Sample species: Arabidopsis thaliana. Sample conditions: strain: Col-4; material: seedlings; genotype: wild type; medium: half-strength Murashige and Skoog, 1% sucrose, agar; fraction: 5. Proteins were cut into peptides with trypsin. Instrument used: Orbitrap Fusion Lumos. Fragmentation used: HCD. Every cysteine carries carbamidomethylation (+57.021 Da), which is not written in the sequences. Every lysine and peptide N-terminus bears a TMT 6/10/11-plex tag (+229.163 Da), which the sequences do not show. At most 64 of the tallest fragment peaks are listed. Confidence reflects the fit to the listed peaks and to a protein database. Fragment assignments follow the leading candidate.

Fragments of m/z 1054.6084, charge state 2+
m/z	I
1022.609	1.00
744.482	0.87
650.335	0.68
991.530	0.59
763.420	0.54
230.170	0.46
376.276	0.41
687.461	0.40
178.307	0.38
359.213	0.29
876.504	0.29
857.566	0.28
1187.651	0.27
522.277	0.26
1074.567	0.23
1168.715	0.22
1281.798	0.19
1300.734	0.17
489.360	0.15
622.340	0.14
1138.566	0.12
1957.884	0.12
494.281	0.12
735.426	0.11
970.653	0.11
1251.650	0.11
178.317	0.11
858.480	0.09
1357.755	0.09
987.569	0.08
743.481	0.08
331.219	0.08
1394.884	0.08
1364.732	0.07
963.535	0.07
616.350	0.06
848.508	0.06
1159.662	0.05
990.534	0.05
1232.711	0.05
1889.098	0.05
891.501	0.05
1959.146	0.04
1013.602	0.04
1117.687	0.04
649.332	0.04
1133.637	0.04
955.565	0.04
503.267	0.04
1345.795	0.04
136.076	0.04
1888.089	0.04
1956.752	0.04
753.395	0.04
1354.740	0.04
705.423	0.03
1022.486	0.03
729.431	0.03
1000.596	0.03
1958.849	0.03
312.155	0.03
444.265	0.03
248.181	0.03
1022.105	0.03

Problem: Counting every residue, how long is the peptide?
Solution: Residues: 14.

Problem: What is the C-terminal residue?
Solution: Lysine, written K.

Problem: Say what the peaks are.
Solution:
- y1, 376.276
- y2, 489.360
- y4, 687.461
- y5, 744.482
- y6, 857.566
- y7, 970.653
- y8, 1117.687
- y9, 1232.711
- y10, 1345.795
- b1, 359.213
- b2, 522.277
- b3, 650.335
- b4, 763.420
- b5, 876.504
- b6, 991.530
- b7, 1138.566
- b8, 1251.650
- b9, 1364.732
- y9-CH4SO, 1168.715
- y10-CH4SO, 1281.798
- y11-CH4SO, 1394.884
- b7-CH4SO, 1074.567
- b8-CH4SO, 1187.651
- b9-CH4SO, 1300.734
- b10-CH4SO, 1357.755
- a1, 331.219
- a2, 494.281
- a3, 622.340
- a4, 735.426
- a5, 848.508
- a6, 963.535
- precursor-CH4SO^2, 1022.609
- immonium Y, 136.076
- tag ion, 230.170

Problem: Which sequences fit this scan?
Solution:
1. EYQIIDM[Oxidation]LIGPTLK (near certain, 99%)

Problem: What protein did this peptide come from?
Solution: Small ribosomal subunit protein uS5x (RPS2C, P49688), residues 84 to 97; the same sequence is also encoded elsewhere (other genes: 2).